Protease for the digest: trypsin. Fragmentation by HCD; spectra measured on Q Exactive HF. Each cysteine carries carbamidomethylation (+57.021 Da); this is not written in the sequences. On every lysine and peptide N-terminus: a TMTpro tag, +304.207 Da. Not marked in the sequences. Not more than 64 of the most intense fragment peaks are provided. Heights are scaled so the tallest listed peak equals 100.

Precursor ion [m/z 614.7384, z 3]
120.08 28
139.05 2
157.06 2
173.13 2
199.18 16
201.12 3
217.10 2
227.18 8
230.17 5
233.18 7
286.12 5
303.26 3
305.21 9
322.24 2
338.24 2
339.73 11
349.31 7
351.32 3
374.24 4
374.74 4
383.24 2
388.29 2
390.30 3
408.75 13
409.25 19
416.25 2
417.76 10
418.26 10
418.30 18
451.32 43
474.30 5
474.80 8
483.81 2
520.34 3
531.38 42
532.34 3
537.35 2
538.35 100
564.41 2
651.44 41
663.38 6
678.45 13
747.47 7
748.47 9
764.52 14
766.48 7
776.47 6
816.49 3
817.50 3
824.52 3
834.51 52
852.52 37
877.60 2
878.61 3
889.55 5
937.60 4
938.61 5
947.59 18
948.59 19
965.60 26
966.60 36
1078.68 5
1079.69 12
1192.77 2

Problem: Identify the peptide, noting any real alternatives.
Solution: ILFSSLILISK - 99%

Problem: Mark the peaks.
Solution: 120.08 -> immonium F; 173.13 -> internal SL-CO; 199.18 -> internal LI-CO; 201.12 -> internal SL; 227.18 -> internal LI; 305.21 -> cleaved tag; 390.30 -> a1; 418.30 -> b1; 451.32 -> y1; 520.34 -> y2-H2O; 531.38 -> b2; 538.35 -> y2; 651.44 -> y3; 678.45 -> b3; 747.47 -> b4-H2O; 764.52 -> y4; 824.52 -> a5; 834.51 -> b5-H2O; 852.52 -> b5; 877.60 -> y5; 937.60 -> a6; 947.59 -> b6-H2O; 948.59 -> b6-H2O isotope; 965.60 -> b6; 1078.68 -> b7